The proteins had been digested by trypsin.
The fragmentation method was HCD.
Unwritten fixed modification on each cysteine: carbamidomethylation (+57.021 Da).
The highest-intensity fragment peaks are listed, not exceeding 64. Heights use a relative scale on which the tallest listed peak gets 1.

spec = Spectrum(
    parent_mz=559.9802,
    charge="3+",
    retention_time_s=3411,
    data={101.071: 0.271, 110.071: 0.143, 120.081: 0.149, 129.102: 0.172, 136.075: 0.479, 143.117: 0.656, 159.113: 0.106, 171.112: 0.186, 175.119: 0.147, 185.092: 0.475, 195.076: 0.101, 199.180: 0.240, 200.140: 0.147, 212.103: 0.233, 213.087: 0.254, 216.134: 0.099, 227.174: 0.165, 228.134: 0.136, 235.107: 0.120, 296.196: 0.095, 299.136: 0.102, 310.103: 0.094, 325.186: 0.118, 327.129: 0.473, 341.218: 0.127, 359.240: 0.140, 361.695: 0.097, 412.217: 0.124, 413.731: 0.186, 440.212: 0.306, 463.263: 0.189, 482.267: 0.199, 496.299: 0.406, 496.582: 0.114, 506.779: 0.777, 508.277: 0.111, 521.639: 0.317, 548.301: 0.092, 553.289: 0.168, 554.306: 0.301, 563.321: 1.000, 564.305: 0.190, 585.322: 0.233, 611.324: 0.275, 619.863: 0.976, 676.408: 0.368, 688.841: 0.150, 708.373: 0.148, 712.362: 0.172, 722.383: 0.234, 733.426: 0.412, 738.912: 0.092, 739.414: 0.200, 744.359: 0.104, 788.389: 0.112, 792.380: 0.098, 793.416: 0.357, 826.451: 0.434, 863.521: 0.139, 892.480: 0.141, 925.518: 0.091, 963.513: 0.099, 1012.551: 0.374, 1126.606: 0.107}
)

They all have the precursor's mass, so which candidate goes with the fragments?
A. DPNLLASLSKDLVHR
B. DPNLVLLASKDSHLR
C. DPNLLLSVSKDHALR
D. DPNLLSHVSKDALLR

Choose C, DPNLLLSVSKDHALR. Number of matched b and y ions: 9 for A, 7 for B, 18 for C and 9 for D.

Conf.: 99%
Ion assignments: imm H 110.071, y1 175.119, a2 185.092, b2-H2O 195.076, LL-CO internal 199.180, NL-CO internal 200.140, PN internal 212.103, b2 213.087, SK internal 216.134, LL internal 227.174, NL internal 228.134, a3 299.136, b3-NH3 310.103, PNL internal 325.186, b3 327.129, NLL internal 341.218, y3 359.240, a4 412.217, y7^2 413.731, b4 440.212, y8^2 463.263, y4 496.299, y9^2 506.779, y14^3 521.639, precursor-NH3^3 554.306, y10^2 563.321, y5 611.324, y11^2 619.863, y12^2 676.408, y13^2 733.426, y6 739.414, y7 826.451, y8 925.518, y9 1012.551